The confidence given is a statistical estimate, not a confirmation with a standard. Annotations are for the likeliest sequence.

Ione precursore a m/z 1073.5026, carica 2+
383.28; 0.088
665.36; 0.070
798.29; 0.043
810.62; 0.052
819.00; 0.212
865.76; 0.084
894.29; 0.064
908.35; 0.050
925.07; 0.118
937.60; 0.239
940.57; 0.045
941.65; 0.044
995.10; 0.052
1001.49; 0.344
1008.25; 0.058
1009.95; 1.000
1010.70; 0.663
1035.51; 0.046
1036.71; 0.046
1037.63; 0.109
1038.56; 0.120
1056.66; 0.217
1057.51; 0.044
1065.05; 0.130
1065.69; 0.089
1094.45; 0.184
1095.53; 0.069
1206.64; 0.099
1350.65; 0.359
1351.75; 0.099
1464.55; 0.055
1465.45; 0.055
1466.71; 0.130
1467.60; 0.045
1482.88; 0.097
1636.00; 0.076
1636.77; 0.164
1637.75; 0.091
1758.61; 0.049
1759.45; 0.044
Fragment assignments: none
Peptide candidates: no reliable match
Neutral mass: 2144.991 Da

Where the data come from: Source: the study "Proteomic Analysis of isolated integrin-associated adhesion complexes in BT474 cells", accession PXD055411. The sample was taken from Homo sapiens. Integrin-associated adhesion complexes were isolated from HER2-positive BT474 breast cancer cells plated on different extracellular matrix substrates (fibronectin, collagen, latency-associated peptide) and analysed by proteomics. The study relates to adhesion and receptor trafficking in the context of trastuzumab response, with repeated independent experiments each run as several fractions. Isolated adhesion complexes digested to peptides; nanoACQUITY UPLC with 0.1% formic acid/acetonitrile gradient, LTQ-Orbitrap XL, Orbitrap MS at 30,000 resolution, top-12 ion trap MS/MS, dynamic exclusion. Sample details: strain: BT474; material: isolated integrin-associated adhesion complexes. Fragment masses are of low resolution, good to about 0.5 m/z.